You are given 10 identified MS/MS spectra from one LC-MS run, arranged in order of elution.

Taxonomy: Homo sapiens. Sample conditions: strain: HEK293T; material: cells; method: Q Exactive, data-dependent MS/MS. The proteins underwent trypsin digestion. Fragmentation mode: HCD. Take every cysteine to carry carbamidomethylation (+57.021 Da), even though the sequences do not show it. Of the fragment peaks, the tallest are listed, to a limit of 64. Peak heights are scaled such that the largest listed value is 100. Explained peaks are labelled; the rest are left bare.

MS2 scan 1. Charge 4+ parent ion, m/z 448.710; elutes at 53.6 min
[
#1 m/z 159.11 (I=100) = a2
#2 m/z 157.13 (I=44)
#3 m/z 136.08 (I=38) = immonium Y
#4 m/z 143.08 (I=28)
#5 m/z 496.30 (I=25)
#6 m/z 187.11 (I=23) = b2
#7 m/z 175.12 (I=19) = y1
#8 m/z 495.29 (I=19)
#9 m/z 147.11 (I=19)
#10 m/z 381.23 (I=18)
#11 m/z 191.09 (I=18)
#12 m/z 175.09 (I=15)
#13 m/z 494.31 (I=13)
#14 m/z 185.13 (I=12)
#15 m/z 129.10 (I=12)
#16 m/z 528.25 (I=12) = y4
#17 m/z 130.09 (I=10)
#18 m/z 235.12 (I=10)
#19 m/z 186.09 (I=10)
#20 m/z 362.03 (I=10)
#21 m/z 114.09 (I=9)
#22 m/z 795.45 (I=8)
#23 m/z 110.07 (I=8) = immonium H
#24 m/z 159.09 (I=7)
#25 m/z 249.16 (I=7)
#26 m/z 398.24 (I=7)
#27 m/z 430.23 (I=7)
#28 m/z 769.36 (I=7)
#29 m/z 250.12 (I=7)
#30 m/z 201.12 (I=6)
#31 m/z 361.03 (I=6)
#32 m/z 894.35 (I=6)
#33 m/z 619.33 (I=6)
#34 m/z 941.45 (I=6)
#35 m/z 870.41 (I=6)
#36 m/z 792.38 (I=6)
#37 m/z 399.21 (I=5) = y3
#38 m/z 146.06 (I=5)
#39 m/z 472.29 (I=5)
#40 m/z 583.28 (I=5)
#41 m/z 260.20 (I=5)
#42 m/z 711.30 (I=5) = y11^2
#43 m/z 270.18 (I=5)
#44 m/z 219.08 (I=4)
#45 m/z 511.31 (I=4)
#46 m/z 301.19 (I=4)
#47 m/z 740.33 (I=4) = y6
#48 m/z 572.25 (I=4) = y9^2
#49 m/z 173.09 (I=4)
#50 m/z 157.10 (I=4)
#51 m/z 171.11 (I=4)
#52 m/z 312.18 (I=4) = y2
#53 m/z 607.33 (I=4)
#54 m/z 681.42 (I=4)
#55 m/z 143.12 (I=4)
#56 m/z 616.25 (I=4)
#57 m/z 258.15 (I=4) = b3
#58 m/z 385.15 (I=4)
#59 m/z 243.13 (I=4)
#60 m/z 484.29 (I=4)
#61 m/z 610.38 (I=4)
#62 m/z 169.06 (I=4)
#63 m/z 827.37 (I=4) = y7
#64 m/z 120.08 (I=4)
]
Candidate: SVALYDCRSPDESHR, probability 99%

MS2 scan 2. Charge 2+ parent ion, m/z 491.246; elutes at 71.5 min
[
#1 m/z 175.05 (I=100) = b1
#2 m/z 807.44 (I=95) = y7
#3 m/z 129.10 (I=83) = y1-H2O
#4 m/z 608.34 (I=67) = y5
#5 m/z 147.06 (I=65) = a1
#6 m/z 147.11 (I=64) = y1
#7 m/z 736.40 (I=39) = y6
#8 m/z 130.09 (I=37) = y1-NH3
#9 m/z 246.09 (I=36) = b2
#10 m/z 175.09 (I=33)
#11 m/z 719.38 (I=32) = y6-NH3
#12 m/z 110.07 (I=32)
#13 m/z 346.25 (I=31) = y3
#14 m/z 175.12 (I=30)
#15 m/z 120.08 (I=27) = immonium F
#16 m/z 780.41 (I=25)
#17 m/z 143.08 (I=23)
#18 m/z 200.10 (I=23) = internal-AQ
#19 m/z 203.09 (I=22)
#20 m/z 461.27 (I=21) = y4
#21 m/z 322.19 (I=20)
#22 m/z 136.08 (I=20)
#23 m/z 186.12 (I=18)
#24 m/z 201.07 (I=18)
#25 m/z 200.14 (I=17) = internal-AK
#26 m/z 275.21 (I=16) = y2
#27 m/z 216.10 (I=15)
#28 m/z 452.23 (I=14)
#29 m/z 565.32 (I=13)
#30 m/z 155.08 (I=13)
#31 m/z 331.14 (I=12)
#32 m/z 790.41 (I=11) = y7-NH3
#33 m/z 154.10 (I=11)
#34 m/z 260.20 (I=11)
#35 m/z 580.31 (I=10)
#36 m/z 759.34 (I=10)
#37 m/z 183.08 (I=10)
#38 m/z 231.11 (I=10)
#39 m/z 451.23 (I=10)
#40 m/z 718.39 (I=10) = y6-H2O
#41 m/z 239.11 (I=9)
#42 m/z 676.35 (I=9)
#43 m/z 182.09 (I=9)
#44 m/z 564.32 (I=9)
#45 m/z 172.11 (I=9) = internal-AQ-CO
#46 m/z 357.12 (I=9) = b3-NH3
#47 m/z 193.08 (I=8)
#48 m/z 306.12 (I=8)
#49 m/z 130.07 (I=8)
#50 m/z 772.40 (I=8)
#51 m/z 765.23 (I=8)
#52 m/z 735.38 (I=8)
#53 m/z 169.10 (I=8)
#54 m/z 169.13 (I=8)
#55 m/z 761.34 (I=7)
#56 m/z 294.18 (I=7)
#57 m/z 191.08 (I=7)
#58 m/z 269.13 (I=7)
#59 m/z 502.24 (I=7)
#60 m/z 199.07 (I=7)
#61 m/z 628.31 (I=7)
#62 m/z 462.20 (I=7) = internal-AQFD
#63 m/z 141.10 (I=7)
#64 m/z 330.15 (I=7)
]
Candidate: (carb)-MAQFDAKK, probability 99%

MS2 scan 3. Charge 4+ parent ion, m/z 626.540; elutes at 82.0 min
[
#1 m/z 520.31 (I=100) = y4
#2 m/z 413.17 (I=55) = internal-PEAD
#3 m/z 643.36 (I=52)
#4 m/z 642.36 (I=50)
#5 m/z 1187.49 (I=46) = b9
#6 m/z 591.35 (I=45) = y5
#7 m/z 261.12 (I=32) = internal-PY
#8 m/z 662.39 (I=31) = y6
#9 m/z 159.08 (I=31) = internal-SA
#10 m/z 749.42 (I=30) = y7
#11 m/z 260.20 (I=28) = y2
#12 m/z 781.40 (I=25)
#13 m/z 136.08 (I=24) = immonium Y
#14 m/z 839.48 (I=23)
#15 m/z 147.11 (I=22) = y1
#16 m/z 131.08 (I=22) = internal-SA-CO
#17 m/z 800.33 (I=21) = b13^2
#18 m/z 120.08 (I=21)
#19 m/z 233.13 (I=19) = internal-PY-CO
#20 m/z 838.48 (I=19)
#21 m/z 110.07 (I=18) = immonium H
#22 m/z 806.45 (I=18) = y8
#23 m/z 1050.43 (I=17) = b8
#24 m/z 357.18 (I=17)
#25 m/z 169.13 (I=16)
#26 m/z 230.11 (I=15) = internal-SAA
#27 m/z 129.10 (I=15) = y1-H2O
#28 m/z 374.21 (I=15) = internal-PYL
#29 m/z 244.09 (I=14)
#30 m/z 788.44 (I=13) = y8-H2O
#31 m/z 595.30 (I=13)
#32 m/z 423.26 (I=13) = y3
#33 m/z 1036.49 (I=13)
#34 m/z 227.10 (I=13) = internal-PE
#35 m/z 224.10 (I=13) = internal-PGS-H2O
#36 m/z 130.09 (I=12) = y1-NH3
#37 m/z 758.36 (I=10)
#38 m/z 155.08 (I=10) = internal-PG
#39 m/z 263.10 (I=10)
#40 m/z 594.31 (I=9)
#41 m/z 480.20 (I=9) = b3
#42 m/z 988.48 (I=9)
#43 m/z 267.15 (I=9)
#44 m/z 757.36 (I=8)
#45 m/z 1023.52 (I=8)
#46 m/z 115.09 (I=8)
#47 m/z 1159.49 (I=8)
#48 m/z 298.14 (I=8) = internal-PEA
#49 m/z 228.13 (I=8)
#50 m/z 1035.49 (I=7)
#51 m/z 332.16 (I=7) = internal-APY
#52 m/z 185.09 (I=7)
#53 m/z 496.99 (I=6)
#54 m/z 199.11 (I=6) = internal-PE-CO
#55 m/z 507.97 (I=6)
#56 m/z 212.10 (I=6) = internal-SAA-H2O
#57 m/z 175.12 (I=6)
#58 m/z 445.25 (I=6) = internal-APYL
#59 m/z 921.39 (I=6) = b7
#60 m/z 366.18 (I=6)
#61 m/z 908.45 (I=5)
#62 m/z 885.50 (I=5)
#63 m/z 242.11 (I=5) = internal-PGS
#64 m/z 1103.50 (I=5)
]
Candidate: YCRPESQEHPEADPGSAAPYLK at M+1, probability 90%

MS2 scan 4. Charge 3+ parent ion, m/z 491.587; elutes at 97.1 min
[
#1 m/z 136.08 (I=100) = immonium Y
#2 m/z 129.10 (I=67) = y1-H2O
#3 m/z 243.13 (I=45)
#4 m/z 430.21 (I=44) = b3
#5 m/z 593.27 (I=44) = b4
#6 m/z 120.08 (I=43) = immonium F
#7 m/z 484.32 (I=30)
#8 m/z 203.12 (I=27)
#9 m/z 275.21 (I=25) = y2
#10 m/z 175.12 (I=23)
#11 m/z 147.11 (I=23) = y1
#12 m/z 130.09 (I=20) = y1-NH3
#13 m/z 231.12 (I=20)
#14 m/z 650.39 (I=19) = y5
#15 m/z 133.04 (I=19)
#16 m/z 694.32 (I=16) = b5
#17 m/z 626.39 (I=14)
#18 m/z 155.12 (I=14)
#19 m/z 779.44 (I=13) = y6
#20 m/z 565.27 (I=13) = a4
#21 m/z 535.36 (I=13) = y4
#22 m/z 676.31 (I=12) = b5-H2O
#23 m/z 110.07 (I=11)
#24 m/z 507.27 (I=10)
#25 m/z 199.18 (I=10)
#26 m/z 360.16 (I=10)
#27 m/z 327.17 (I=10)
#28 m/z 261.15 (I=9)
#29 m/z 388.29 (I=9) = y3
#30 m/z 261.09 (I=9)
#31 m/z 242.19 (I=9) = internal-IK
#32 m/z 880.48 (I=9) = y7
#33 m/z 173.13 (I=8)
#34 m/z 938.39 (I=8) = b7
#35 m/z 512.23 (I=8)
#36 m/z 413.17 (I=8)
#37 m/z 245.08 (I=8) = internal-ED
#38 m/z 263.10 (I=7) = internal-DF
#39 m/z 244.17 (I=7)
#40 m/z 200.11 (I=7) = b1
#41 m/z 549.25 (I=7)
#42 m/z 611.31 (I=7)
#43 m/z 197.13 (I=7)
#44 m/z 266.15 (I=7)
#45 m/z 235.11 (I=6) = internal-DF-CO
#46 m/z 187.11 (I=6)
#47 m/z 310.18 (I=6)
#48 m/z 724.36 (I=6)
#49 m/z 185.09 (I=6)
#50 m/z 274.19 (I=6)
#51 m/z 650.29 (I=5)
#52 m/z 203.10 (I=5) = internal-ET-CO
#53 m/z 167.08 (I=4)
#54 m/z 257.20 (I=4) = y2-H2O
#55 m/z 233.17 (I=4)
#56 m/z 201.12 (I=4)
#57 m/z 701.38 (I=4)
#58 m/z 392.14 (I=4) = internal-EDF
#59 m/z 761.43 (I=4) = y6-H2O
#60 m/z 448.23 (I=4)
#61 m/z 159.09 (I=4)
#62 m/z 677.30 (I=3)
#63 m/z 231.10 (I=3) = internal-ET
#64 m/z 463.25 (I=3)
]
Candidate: (carb)-RETYTEDFIKK, probability 99%
Likely co-fragmented peptide: VPADEVCGCPLVR, charge 3, m/z 491.24; its peaks: 175.12: y1, 197.13: b2, 274.19: y2, 484.32: y4, 512.23: b5, 611.31: b6, 701.38: y6

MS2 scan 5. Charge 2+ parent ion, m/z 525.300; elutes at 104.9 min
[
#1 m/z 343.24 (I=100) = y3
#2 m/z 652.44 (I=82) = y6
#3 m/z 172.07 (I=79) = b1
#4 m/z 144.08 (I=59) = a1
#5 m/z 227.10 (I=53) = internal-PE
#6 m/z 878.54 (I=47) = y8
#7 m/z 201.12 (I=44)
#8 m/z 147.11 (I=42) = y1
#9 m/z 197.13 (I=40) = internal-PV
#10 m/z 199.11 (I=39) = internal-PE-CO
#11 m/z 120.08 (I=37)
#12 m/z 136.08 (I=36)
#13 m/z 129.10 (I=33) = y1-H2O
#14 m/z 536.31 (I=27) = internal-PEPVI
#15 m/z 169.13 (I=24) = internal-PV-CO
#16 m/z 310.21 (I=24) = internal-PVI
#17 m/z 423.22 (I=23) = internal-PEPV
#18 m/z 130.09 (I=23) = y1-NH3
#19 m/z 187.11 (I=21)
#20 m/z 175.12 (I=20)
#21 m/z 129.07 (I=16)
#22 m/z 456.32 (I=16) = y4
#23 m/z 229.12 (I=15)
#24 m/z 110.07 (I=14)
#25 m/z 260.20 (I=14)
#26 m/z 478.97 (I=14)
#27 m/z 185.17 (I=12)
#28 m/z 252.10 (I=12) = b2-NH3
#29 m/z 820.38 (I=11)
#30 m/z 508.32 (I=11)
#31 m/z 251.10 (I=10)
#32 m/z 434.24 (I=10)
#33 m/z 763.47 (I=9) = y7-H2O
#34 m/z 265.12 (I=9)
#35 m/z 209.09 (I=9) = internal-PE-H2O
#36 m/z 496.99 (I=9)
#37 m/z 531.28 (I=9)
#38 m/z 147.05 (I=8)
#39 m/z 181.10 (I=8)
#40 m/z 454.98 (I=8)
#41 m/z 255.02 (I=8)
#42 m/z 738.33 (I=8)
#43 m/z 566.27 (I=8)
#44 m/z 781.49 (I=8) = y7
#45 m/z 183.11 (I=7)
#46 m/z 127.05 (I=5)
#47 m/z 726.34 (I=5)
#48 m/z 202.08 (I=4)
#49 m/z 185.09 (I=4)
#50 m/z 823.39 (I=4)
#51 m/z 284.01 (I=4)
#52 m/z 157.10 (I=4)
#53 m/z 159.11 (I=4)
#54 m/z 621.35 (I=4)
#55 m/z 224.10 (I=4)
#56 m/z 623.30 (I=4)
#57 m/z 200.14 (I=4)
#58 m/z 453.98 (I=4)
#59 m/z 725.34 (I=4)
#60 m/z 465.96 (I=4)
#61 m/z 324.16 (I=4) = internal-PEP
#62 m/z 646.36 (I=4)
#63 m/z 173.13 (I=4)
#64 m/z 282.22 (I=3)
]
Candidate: (carb)-QPEPVIPVK, probability 90%

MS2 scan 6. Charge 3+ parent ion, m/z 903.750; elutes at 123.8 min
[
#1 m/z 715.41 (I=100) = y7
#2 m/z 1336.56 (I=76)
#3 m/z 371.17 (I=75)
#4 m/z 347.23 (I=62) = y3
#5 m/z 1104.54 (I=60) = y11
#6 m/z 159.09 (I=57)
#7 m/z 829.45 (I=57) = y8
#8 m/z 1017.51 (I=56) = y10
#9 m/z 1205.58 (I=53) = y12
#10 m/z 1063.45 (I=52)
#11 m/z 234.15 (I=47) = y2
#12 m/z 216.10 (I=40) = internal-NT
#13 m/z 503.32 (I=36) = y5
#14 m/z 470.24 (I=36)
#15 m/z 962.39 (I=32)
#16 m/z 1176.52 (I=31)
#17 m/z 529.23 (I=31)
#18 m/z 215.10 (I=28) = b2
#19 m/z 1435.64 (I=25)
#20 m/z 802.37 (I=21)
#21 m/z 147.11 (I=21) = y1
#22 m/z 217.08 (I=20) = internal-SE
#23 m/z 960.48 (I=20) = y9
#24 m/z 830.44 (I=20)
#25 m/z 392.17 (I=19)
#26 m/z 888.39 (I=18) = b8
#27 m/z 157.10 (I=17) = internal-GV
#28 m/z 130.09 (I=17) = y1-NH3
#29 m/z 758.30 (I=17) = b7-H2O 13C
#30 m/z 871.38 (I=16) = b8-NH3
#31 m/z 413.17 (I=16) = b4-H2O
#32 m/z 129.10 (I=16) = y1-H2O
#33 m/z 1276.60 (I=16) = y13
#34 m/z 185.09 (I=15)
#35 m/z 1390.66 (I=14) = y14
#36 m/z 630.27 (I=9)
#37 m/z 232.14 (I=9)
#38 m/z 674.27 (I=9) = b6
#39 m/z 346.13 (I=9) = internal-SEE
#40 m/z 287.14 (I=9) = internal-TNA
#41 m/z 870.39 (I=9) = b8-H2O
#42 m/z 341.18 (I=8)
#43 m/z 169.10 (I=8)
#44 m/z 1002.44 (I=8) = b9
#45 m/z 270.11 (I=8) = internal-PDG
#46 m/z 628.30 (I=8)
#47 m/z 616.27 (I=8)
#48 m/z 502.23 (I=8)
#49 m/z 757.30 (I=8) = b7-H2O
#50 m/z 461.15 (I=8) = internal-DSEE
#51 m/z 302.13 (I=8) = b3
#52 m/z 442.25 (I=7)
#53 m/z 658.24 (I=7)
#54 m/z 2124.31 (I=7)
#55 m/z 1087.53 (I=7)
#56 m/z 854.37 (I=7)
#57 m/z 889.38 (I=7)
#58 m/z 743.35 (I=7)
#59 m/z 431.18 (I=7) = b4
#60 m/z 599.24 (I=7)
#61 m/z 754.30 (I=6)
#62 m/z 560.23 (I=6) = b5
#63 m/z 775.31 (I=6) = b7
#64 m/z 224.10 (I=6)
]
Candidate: VDSEENTLNSQTNATSGMNPDGVLSK at M+1, probability 85%; alternatively something else, probability 15%

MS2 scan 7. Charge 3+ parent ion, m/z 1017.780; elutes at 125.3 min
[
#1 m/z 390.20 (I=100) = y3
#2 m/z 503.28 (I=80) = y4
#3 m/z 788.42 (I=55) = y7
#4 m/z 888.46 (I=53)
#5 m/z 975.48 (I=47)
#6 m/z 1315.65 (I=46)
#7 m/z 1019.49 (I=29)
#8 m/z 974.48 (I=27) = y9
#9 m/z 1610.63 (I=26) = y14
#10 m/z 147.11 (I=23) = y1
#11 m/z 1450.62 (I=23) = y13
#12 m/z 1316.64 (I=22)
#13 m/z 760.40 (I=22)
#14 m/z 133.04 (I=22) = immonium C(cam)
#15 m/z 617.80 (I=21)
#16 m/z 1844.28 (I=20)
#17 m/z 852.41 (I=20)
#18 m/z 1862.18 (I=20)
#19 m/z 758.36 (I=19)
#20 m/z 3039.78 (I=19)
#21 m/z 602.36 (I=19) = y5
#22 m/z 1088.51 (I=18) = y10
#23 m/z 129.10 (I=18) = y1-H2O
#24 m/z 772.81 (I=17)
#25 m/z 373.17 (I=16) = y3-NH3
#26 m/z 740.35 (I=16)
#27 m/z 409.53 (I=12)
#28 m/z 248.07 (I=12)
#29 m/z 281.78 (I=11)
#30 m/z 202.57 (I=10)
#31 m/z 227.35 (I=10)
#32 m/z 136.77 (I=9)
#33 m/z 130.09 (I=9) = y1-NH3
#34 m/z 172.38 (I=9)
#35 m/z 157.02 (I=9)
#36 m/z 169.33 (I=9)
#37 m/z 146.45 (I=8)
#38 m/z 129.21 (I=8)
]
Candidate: (carb)-QLAPGMVQQMQSVCSDCNGEGEVINEK, probability 90%

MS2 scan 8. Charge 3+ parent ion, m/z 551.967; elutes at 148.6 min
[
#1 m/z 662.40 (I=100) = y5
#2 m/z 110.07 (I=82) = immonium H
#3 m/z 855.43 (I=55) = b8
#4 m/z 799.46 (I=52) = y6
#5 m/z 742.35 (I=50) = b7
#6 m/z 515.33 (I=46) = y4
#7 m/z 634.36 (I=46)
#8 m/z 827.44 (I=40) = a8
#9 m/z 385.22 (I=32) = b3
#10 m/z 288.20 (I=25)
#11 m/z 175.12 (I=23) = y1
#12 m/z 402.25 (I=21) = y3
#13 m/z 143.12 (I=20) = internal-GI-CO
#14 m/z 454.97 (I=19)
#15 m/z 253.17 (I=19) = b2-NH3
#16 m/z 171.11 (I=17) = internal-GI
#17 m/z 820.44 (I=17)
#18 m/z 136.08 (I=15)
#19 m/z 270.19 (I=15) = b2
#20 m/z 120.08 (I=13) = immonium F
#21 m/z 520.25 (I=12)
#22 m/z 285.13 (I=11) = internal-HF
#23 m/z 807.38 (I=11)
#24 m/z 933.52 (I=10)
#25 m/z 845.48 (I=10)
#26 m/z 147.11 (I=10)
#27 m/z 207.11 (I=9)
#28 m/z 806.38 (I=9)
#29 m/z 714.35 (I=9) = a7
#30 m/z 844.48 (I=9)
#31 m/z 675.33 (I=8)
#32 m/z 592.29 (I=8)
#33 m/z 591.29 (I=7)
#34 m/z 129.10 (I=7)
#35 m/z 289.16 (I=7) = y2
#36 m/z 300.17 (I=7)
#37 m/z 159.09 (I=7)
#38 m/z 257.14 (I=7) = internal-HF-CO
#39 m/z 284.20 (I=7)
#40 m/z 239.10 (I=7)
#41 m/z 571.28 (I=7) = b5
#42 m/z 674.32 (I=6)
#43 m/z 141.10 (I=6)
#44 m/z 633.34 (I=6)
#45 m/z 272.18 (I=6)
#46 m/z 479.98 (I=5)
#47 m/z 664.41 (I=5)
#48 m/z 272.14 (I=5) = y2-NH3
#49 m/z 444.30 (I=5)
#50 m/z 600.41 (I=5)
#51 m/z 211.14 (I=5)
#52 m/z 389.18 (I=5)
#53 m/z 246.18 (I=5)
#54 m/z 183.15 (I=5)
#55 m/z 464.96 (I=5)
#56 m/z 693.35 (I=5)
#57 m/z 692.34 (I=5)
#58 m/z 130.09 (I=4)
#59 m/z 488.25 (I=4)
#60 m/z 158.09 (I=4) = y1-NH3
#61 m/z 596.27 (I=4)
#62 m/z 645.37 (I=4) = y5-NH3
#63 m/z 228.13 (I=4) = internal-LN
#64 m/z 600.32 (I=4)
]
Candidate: IRN(deam)GENGIHFLLNR, probability 95%

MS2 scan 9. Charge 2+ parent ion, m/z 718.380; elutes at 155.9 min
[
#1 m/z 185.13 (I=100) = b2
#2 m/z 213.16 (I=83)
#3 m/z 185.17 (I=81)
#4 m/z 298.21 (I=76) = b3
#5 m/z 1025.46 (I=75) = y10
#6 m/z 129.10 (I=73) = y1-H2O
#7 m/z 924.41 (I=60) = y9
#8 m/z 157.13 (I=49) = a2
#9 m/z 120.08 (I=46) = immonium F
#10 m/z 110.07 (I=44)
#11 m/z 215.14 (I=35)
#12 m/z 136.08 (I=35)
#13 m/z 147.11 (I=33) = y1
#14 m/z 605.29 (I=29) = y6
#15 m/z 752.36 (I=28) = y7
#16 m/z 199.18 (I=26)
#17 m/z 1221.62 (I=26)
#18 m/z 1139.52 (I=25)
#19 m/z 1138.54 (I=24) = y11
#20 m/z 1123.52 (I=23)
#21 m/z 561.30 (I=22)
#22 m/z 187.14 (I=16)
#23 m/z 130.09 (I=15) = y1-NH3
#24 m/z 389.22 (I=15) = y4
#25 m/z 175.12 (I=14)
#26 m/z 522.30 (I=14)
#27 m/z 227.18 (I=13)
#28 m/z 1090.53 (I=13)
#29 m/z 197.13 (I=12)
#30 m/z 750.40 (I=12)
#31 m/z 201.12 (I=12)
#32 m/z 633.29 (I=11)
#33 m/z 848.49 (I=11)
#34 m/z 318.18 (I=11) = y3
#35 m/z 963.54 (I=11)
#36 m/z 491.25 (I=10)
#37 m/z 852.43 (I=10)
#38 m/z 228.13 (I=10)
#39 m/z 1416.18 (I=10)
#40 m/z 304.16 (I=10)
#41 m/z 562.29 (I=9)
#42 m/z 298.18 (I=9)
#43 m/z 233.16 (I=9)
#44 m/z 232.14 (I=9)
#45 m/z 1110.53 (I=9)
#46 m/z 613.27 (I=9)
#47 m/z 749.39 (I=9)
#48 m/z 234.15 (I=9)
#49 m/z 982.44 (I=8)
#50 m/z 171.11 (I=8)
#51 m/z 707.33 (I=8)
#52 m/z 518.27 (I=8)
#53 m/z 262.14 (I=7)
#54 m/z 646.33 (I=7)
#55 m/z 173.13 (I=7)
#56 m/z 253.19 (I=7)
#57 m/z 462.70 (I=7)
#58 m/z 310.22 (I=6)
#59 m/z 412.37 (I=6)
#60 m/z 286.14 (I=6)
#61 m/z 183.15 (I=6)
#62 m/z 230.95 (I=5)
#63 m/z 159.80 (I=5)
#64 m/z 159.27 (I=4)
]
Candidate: ALLLTGDFSQ(deam)AGNK, probability 98%

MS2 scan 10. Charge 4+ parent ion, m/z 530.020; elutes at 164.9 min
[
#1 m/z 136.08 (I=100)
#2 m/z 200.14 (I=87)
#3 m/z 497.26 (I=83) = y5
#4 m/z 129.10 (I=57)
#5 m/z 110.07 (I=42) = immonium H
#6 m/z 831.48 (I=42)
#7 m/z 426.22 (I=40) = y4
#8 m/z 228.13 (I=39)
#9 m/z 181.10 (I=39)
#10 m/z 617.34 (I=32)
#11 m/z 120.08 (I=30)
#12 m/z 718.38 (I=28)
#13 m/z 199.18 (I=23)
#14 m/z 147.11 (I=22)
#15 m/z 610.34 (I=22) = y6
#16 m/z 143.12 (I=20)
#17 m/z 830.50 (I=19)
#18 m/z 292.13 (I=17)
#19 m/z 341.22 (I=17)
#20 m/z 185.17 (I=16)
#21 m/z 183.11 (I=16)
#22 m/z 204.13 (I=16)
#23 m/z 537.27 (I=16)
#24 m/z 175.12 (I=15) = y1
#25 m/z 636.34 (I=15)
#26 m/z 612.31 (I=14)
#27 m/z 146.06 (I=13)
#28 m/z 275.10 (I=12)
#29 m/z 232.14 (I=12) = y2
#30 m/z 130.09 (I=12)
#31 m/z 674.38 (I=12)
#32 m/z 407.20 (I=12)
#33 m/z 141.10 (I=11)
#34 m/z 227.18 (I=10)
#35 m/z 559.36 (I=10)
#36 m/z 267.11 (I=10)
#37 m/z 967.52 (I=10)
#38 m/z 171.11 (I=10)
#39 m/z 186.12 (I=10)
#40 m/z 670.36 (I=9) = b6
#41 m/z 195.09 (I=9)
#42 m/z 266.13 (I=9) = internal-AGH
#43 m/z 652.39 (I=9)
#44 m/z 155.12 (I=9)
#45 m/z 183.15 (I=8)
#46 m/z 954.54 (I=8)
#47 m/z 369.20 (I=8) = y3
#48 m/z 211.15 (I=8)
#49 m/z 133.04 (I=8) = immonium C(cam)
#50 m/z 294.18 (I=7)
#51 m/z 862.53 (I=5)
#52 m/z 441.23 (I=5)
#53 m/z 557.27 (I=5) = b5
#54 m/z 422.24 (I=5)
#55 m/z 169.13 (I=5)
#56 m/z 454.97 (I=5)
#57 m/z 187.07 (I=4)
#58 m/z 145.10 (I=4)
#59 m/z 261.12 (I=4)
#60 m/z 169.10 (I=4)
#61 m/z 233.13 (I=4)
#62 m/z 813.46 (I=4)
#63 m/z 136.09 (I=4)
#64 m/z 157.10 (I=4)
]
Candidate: REEAALCHQLGELLAGHGR, probability 90%